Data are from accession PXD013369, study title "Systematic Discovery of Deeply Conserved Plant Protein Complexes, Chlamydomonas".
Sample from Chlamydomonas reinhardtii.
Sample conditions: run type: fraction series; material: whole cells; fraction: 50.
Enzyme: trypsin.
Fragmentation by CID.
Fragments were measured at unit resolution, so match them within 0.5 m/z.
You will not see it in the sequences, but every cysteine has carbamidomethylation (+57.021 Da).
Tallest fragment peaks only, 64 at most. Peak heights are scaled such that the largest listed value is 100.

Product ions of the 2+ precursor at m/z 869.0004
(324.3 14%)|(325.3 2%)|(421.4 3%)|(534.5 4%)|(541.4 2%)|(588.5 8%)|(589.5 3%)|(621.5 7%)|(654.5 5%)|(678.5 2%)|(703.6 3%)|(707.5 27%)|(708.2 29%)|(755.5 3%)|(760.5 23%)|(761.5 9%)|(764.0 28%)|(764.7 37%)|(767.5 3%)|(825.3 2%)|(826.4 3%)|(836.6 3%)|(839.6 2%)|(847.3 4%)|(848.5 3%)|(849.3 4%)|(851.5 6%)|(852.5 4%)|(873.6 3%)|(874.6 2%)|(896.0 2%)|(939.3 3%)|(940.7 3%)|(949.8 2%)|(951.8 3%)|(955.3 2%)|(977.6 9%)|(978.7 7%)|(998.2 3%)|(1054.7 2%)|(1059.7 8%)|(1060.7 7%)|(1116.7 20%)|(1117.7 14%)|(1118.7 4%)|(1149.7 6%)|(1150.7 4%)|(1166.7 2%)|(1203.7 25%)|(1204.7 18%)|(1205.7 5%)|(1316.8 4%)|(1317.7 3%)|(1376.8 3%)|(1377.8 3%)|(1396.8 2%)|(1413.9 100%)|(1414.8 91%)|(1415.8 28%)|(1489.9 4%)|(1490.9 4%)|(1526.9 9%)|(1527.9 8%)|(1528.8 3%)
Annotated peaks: {"y(5)": 588.5, "y(6)": 703.6, "y(7)": 760.5, "y(8)": 873.6, "y(9)": 1059.7, "y(10)": 1116.7, "y(11)": 1203.7, "y(12)": 1316.8, "y(13)": 1413.9, "y(13) 2+": 707.5, "y(14)": 1526.9, "y(14) 2+": 764.0, "b(3)": 324.3, "b(4)": 421.4, "b(5)": 534.5, "b(6)": 621.5, "b(7)": 678.5, "b(9)": 977.6, "b(11)": 1149.7, "b(13)": 1376.8, "b(14)": 1489.9, "y(13)-NH3": 1396.8, "a(8)": 836.6, "a(9)": 949.8, "y(5) iso1": 589.5, "y(7) iso1": 761.5, "y(8) iso1": 874.6, "b(9) iso1": 978.7, "y(10) iso1": 1117.7, "b(11) iso1": 1150.7, "y(11) iso1": 1204.7, "y(12) iso1": 1317.7, "b(13) iso1": 1377.8, "y(13) iso1": 1414.8, "b(14) iso1": 1490.9, "y(14) iso1": 1527.9}
Putative peptide: PILPISGWLGDNLITK
Conf.: confident
Formula: C82H133N19O22
Error: -0.6 ppm
Explained intensity: 73%
Bonds covered: 12 of 15
Observed mass: 1735.986 Da
Peptide ends: one end was not made by the enzyme
Order taken from the database: P1-I2, N12-L13, T15-K16